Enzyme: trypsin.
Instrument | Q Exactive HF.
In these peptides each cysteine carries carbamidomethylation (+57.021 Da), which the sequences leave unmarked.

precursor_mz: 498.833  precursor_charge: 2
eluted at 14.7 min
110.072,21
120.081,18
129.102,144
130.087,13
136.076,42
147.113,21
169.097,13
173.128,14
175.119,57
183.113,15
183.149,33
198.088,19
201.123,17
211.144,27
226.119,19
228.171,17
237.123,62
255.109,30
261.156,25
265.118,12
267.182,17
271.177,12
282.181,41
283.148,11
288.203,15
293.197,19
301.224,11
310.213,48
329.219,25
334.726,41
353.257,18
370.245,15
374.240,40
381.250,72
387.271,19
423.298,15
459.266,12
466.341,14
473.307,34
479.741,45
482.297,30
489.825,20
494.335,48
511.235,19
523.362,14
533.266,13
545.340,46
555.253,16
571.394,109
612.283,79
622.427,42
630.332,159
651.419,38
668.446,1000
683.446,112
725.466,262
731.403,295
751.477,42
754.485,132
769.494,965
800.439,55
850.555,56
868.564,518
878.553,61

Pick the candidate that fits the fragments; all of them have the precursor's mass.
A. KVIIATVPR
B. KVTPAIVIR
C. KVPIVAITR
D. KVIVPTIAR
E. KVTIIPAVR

KVTPAIVIR, labeled B. Matched b and y ions: 4 for A, 10 for B, 4 for C, 4 for D and 7 for E.

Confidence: firm
Marked peaks: 169.097 is int(PA); 173.128 is int(VT-CO); 175.119 is y1; 183.113 is int(VT-H2O); 201.123 is int(VT); 211.144 is b2-NH3; 228.171 is b2; 271.177 is y2-NH3; 282.181 is int(PAI); 288.203 is y2; 301.224 is a3; 329.219 is b3; 334.726 is y6²⁺; 370.245 is y3-NH3; 381.250 is int(PAIV); 387.271 is y3; 489.825 is precursor-H2O²⁺; 494.335 is int(PAIVI); 571.394 is y5; 651.419 is y6-NH3; 668.446 is y6; 751.477 is y7-H2O; 769.494 is y7; 850.555 is y8-H2O; 868.564 is y8